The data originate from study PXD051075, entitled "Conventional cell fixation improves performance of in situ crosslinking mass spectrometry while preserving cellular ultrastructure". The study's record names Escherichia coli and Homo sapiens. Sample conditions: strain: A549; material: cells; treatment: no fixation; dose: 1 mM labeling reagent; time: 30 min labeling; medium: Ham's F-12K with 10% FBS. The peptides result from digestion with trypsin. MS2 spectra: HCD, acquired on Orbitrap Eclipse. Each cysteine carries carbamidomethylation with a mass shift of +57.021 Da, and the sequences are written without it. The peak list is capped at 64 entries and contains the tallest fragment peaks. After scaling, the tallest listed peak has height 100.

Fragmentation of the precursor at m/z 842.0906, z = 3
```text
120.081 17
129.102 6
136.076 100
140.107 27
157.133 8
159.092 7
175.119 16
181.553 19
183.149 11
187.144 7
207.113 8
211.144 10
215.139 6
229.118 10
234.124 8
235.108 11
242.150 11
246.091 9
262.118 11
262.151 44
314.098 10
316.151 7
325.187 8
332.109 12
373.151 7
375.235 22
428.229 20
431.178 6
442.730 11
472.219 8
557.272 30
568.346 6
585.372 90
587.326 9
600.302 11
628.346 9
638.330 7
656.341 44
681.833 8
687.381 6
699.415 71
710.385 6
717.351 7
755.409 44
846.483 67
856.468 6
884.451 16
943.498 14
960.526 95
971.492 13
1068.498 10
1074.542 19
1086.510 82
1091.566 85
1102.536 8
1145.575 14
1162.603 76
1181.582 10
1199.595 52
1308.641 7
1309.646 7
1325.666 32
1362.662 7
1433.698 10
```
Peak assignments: 120.081 is immonium F, 136.076 is immonium Y, 157.133 is a1, 159.092 is immonium W, 175.119 is y1, 183.149 is int(PI-CO), 207.113 is int(YA-CO), 211.144 is int(PI), 229.118 is int(EV), 234.124 is int(NF-CO), 235.108 is int(YA), 242.150 is b2, 246.091 is int(MN), 262.118 is int(NF), 262.151 is y2, 314.098 is int(ESD-H2O), 316.151 is int(VES), 325.187 is int(NPI), 332.109 is int(ESD), 373.151 is int(GWE), 375.235 is y3, 428.229 is b3, 431.178 is int(VESD), 442.730 is b7^2+, 472.219 is int(GWEV), 557.272 is b4, 568.346 is y5-NH3, 585.372 is y5, 600.302 is b10^2+, 628.346 is a5, 638.330 is b5-H2O, 656.341 is b5, 681.833 is b11^2+, 699.415 is y6, 717.351 is b12^2+, 755.409 is b6, 846.483 is y7, 884.451 is b7, 943.498 is y8-NH3, 960.526 is y8, 971.492 is b8, 1068.498 is b9-H2O, 1074.542 is y9-NH3, 1086.510 is b9, 1091.566 is y9, 1145.575 is y10-NH3, 1162.603 is y10, 1181.582 is b10-H2O, 1199.595 is b10, 1308.641 is y11-NH3, 1309.646 is y11-NH3 M+1, 1325.666 is y11, 1362.662 is b11, 1433.698 is b12
Suggested sequence: (prop)-KGWEVVESDLYAMNFNPIISR, 0.75
Observed mass: 2523.250 Da